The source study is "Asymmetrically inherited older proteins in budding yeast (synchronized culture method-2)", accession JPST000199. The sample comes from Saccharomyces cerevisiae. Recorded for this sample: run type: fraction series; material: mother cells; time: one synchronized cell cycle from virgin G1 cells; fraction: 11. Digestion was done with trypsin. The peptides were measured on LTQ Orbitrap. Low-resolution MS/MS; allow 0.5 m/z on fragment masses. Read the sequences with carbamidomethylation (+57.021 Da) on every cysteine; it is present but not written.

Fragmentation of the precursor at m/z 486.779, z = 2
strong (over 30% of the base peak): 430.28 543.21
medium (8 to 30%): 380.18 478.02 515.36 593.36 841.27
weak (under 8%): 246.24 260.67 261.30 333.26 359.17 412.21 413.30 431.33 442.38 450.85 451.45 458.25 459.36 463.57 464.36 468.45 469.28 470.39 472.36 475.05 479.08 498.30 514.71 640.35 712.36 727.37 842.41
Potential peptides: no confident match
Neutral mass: 971.543 Da